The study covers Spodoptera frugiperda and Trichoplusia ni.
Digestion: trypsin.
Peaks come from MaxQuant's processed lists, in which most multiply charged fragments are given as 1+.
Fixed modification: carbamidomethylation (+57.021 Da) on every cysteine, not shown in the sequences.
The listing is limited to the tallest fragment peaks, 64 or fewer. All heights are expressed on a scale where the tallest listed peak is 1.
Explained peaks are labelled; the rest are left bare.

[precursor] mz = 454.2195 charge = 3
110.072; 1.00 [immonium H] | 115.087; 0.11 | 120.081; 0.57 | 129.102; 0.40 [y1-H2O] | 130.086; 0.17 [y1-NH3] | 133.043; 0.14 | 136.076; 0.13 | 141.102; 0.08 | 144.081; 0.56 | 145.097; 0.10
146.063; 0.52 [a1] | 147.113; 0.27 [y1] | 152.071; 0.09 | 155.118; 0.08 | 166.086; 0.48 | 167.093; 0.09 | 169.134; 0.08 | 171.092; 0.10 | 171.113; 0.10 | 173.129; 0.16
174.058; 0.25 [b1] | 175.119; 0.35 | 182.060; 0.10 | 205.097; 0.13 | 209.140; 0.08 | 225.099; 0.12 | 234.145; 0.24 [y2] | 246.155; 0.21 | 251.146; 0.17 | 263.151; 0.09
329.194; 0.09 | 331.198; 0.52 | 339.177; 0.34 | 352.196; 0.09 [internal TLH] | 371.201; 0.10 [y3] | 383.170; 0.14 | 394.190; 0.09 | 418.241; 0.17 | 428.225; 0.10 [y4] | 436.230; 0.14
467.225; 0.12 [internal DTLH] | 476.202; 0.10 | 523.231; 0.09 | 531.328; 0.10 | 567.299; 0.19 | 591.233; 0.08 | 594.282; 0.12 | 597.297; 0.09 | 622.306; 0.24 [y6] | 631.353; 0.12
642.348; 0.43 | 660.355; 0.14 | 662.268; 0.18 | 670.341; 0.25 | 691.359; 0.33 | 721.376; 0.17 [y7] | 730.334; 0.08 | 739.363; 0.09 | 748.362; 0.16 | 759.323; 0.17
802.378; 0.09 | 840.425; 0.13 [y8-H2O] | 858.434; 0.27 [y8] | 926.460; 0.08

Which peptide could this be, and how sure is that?
(+42.01)-MDTLHVGHGHSK
Est. probability: 0.99

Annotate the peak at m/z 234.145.
The identity of the m/z 234.145 peak is y2: the last 2 residues (SK), charge 1+.

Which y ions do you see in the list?
y1, y2, y3, y4, y6, y7 and y8.

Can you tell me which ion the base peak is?
Identity of m/z 110.072: immonium H - the immonium ion of histidine.

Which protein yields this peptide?
LOW QUALITY PROTEIN: transmembrane and coiled-coil domains protein 2 (LOC118280734, A0A9R0DZ04, Spodoptera frugiperda), residues 1 to 12; number of other genes with the same peptide: 1.